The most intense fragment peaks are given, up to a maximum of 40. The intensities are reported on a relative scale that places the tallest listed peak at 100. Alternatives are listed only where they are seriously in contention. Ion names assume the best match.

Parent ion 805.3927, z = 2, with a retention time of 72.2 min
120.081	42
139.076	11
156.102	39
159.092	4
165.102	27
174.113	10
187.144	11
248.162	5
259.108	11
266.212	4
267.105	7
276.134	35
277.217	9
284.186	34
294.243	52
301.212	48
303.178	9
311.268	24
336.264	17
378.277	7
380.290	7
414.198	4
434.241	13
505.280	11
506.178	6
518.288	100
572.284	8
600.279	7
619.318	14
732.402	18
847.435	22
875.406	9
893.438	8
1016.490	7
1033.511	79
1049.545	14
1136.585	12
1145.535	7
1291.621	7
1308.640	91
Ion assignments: 120.08 = Imm-F | 159.09 = Imm-W | 248.16 = y2 | 414.20 = internal-DLNA | 434.24 = y3 | 505.28 = y4 | 572.28 = y9-H2O++ | 619.32 = y5 | 732.40 = y6 | 847.44 = y7 | 1016.49 = y8-NH3 | 1033.51 = y8 | 1291.62 = y10-NH3 | 1308.64 = y10
Suggested sequence: [+42.0106]-MKFQWDLNAWTK (90%); else MK[+42.0106]FQWDLNAWTK (5%)
The fragments leave the site open.
Elemental formula: C76H108N18O19S
Monoisotopic mass: 1608.7759 Da
Explained intensity: 38%
Bonds covered: 8 of 11
Protein: Transcription intermediary factor 1-beta (TRIM28, Q13263)
Order not fixed by the main ion series: M1-K2, F3-Q4, T11-K12

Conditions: Species of origin: Homo sapiens. Sample conditions: strain: U2OS; treatment: untreated; time: 0 h; extract: His10-SUMO-2 conjugate purification (denaturing). Ion dissociation was performed by HCD.